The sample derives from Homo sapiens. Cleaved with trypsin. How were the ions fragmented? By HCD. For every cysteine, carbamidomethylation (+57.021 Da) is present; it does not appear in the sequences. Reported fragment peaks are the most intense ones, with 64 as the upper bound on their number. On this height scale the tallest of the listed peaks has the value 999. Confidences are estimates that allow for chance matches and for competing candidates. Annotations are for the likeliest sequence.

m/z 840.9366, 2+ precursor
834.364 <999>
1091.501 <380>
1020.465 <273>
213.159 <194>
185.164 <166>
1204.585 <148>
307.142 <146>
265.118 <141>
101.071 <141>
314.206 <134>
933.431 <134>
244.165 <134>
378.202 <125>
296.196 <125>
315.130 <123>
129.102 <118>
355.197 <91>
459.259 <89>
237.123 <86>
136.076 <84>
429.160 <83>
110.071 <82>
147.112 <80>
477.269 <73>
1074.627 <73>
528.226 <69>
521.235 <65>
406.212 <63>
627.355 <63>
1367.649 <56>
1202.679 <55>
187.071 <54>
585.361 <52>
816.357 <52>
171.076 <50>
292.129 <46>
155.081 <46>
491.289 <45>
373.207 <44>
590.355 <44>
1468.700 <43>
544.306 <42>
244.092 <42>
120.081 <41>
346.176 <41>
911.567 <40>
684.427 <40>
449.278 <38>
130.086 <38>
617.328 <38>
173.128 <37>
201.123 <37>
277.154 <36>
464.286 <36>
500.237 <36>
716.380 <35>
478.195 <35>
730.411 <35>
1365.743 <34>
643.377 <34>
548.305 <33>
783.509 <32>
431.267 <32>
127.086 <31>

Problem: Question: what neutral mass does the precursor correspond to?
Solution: 1679.859 Da, where the mass equals 2 times (m/z − 1.00728).

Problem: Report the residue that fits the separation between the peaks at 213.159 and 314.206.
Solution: Gap: 101.047 | Match: threonine (T) | Residue mass: 101.048

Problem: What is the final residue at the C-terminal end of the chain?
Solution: K, that is, lysine.

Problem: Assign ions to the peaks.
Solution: y1 (147.112), y2 (307.142), y3 (406.212), y4 (521.235), y7 (834.364), y8 (933.431), y9 (1020.465), y10 (1091.501), y11 (1204.585), y12 (1367.649), y13 (1468.700), b2 (213.159), b3 (314.206), b4 (477.269), b5 (590.355), y1-18 (129.102), y1-17 (130.086), y7-18 (816.357), b3-18 (296.196), b4-18 (459.259), b6-18 (643.377), b7-18 (730.411), a2 (185.164), a4 (449.278), internal VT-28 (173.128), internal VT (201.123), internal TY-28 (237.123), internal TY (265.118), internal YL (277.154), internal ASVP (355.197), internal TYL (378.202), internal PSED (429.160), internal PSEDV (528.226), immonium Y (136.076)

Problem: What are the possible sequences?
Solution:
* LVTYLASVPSEDVCK	0.90

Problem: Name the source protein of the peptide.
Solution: Kalirin (KALRN, O60229), residues 77 to 91.

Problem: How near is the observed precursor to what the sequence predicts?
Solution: The m/z calculates to 840.9293, so the error is +8.7 ppm.